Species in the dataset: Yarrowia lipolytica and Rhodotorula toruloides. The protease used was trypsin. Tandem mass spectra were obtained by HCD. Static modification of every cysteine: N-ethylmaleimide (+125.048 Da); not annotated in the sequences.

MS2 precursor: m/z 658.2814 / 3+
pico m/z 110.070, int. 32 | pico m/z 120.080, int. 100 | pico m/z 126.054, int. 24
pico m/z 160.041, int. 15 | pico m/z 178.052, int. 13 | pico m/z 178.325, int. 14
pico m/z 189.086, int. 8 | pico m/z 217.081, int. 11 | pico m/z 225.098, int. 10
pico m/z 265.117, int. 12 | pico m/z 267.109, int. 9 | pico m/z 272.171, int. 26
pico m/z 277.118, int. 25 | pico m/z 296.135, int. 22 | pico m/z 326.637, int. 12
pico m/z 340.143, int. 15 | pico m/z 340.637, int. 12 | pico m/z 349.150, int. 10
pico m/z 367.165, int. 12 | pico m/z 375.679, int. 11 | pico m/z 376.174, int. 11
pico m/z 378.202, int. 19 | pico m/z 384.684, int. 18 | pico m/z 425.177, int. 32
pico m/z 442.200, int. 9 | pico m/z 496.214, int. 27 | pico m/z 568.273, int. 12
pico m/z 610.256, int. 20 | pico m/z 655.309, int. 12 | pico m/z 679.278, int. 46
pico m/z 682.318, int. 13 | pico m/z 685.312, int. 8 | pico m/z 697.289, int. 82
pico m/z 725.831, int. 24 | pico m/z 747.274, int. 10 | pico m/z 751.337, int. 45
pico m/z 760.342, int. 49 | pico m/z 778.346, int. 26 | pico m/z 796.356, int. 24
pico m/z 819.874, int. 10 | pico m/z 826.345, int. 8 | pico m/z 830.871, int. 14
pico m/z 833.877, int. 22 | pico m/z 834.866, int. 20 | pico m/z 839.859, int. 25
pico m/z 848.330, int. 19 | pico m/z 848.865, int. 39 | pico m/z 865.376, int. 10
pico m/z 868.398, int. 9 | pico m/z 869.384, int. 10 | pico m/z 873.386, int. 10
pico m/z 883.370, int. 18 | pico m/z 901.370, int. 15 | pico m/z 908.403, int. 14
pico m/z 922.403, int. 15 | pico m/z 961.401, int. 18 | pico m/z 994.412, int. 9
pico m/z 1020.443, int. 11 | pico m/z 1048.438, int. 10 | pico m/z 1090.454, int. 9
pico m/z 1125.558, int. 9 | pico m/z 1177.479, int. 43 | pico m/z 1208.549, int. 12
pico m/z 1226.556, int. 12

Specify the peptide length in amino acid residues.
Number of residues: 17.

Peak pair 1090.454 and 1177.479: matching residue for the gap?
Observed 87.025, residue mass 87.032, matched to serine (S).

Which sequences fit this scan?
{"ASHEANSVSELTHSCFE": "99%"}

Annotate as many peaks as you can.
747.274 is y5, 848.330 is y6, 961.401 is y7, 1090.454 is y8, 1177.479 is y9, 296.135 is b3, 425.177 is b4, 496.214 is b5, 610.256 is b6, 697.289 is b7, 349.150 is b7(2+), 796.356 is b8, 442.200 is b9(2+), 1226.556 is b12, 682.318 is b13(2+), 725.831 is b14(2+), 839.859 is b15(2+), 277.118 is y2-H2O, 679.278 is b7-H2O, 340.143 is b7-H2O(2+), 340.637 is b7-NH3(2+), 778.346 is b8-H2O, 865.376 is b9-H2O, 994.412 is b10-H2O, 1208.549 is b12-H2O, 189.086 is internal SE-CO, 217.081 is internal SE, 225.098 is internal SH, 267.109 is internal HE, 110.070 is imm(H), 120.080 is imm(F)

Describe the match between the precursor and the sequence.
Referenced to the computed m/z of 658.2829, the error is -2.3 ppm.